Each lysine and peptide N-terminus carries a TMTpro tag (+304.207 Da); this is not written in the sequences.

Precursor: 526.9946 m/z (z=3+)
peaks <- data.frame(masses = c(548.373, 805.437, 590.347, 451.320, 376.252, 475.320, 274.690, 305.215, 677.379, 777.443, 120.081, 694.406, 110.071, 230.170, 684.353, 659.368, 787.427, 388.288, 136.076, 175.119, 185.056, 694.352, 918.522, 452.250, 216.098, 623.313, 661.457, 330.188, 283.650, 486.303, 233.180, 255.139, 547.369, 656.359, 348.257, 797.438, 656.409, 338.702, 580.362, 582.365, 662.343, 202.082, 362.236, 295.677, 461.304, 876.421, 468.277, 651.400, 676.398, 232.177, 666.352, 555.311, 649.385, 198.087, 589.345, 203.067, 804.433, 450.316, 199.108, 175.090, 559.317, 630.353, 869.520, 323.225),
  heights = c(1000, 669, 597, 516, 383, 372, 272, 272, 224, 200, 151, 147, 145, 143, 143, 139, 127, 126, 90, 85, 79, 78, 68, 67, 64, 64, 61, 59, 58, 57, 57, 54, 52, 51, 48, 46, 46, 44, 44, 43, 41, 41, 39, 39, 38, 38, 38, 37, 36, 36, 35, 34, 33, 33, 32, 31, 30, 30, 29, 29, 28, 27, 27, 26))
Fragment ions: 451.320 (y1 +K), 548.373 (y2 +P), 274.690 (y2 2+), 661.457 (y3 +L), 376.252 (b1 +A), 475.320 (b2 +V), 590.347 (b3 +D), 677.379 (b4 +S), 805.437 (b5 +Q), 918.522 (b6 +I), 659.368 (b4-H2O), 787.427 (b5-H2O), 348.257 (a1), 649.385 (a4), 777.443 (a5), 185.056 (internal DS-H2O), 198.087 (internal SQ-H2O), 203.067 (internal DS), 216.098 (internal SQ), 305.215 (intact tag)
Suggested sequence: AVDSQILPK
Assignment confidence: very strong, 99%
Theoretical neutral mass: 1577.9638 Da | Error: -1.1 ppm | Share of listed intensity explained: 67% | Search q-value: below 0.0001 | Protein match: Large ribosomal subunit protein eL6 (RPL6, Q02878) | Organism: Homo sapiens | Observed mass: 1577.962 Da | Order not shown by the fragments: none

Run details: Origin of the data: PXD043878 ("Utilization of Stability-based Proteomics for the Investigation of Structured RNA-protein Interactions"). In terms of species, the sample is from Homo sapiens. Cleaved with trypsin. Run on Orbitrap Exploris 480, fragmented with HCD.